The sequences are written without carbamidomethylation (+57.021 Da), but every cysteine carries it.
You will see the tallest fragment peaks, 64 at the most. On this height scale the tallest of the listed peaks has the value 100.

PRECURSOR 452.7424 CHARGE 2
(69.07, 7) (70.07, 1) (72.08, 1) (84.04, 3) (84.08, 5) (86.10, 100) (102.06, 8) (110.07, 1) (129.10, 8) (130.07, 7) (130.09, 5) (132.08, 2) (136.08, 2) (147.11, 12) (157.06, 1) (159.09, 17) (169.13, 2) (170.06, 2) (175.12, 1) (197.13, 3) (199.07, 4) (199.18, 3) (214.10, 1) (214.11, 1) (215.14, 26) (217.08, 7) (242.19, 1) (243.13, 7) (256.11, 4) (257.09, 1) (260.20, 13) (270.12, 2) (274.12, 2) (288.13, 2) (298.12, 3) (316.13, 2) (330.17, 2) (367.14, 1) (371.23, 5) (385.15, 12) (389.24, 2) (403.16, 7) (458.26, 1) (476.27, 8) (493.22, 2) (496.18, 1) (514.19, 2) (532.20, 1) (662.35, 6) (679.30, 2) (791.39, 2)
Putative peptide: IEWSEIK (0.99)
Modifications: none
Calculated monoisotopic mass: 903.4702 Da
Precursor mass error: +0.1 ppm
Bonds covered: 6 of 6
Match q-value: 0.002
From protein: Ribonuclease J 2 (rnj2, Q99UJ7)
Location: 523-529
Observed mass: 903.470 Da
Ions assigned: 84.04 -> imm(E-H2O) | 84.08 -> imm(K-NH3) | 86.10 -> imm(L/I) | 102.06 -> imm(E) | 129.10 -> y1-H2O | 130.09 -> y1-NH3 | 147.11 -> y1 | 159.09 -> imm(W) | 199.07 -> internal SE-H2O | 215.14 -> a2 | 217.08 -> internal SE | 242.19 -> y2-H2O | 243.13 -> b2 | 256.11 -> internal WS-H2O | 260.20 -> y2 | 274.12 -> internal WS | 288.13 -> internal EW-CO | 298.12 -> internal EW-H2O | 316.13 -> internal EW | 330.17 -> internal SEI | 371.23 -> y3-H2O | 385.15 -> internal EWS-H2O | 389.24 -> y3 | 403.16 -> internal EWS | 458.26 -> y4-H2O | 476.27 -> y4 | 532.20 -> internal EWSE | 662.35 -> y5 | 791.39 -> y6

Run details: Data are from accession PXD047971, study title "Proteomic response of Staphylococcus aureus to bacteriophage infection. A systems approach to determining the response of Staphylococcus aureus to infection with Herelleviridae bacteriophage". Taxonomy: Staphylococcus aureus. Conditions of this sample: strain: SA191REV (sequence type 239); material: cells; medium: LB. Cleaved with trypsin. Instrument of acquisition: Q Exactive HF.